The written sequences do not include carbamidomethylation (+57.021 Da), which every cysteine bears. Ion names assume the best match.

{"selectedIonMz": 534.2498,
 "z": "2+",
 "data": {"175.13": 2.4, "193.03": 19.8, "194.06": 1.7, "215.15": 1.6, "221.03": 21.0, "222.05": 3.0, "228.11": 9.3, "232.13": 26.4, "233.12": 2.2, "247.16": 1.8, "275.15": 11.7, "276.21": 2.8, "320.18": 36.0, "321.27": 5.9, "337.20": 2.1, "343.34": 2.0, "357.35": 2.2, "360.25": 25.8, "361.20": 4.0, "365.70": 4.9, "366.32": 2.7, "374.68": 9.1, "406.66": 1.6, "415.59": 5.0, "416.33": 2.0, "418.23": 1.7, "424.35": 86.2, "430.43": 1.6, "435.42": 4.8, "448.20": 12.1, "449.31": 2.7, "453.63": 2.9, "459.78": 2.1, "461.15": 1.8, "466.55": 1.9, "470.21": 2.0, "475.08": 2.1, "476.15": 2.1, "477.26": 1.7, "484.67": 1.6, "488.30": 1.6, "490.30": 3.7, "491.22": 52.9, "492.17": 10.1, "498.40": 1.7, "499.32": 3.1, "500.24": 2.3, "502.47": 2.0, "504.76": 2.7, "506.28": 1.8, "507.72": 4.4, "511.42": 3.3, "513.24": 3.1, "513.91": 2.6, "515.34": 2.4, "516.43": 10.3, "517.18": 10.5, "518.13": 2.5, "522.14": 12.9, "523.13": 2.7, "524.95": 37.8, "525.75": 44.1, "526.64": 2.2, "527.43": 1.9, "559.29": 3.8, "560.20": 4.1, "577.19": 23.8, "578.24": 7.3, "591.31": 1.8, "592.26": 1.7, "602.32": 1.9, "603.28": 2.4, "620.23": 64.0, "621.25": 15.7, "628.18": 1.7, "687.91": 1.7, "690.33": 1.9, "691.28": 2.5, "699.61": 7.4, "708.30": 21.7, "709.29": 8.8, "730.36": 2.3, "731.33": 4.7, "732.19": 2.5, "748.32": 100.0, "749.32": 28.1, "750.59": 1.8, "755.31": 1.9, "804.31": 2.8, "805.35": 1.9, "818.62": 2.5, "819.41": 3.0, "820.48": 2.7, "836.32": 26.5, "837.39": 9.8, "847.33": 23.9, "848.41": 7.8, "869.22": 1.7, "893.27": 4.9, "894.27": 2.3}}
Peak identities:
- y1+, 175.13
- y2+, 232.13
- y3+, 360.25
- y4+, 491.22
- y5+, 620.23
- y6+, 748.32
- y6++, 374.68
- y7+, 847.33
- y7++, 424.35
- b2+, 221.03
- b3+, 320.18
- b4+, 448.20
- b5+, 577.19
- b6+, 708.30
- b7+, 836.32
- b8+, 893.27
- y5-NH3+, 603.28
- y6-H2O+, 730.36
- y6-NH3+, 731.33
- b5-H2O+, 559.29
- b5-NH3+, 560.20
- b6-NH3+, 691.28
- b7-NH3+, 819.41
- a2+, 193.03
- parent-H2O++, 524.95
- y3+ isotope, 361.20
- b4+ isotope, 449.31
- y4+ isotope, 492.17
- b5+ isotope, 578.24
- y5+ isotope, 621.25
- b6+ isotope, 709.29
- y6-NH3+ isotope, 732.19
- y6+ isotope, 749.32
- b7+ isotope, 837.39
- y7+ isotope, 848.41
- b8+ isotope, 894.27
Match: GYVQEMQGR
How sure: near certain, 99%
Modified residues: none
Mass error: -1.4 ppm
Share of listed intensity explained: 75%
Bonds covered: 7 of 8
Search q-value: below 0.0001
Observed mass: 1066.485 Da

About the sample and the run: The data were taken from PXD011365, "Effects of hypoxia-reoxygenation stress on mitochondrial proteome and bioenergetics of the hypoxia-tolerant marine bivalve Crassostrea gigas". The sample was obtained from Magallana gigas. Conditions of this sample: material: gill mitochondria; extract: phosphoprotein-enriched mitochondrial proteins. The digesting enzyme was trypsin. Fragment masses are of low resolution, good to about 0.5 m/z.